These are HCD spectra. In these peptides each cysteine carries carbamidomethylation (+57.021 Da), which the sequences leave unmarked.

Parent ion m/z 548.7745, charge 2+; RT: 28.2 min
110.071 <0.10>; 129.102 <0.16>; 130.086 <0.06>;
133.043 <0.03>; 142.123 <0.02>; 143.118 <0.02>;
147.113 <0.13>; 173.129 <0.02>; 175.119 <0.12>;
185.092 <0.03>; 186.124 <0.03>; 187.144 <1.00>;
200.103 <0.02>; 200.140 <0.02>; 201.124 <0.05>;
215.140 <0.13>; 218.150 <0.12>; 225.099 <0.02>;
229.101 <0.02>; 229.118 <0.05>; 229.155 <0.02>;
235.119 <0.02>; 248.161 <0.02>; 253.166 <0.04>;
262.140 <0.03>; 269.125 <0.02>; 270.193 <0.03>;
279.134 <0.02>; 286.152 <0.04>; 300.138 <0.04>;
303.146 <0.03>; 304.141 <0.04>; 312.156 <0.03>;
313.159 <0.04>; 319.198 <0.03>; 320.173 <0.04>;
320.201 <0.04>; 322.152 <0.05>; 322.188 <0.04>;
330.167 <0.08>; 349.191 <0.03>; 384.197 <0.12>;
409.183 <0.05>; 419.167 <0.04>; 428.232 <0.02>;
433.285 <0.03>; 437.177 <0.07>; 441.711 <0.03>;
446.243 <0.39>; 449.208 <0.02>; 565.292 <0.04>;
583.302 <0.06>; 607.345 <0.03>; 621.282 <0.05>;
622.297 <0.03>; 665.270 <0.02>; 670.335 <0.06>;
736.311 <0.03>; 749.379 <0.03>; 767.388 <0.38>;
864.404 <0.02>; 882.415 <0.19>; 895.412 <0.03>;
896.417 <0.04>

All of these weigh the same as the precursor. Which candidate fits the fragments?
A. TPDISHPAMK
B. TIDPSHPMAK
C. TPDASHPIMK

Best fit: B
b and y ions with a match: 5 for A, 12 for B and 1 for C.

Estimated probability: 0.99
Fragment assignments:
* 187.144 = a2
* 446.243 = y4
* 767.388 = y7
* 882.415 = y8
* 129.102 = y1-H2O
* 147.113 = y1
* 215.140 = b2
* 384.197 = y7++
* 218.150 = y2
* 110.071 = imm(H)
* 330.167 = b3
* 437.177 = int(DPSH)
* 670.335 = y6
* 130.086 = y1-NH3
* 583.302 = y5
* 322.152 = int(PSH)
* 201.124 = y2-NH3
* 621.282 = int(PSHPMA)
* 229.118 = int(ID)
* 300.138 = int(PMA)
* 304.141 = int(PSH-H2O)
* 349.191 = y3
* 441.711 = y8++
* 312.156 = b3-H2O
* 749.379 = y7-H2O
* 185.092 = int(PS)
* 229.101 = int(PM)
* 428.232 = y4-H2O
* 200.140 = y2-H2O
* 864.404 = y8-H2O
* 225.099 = int(SH)
* 235.119 = int(HP)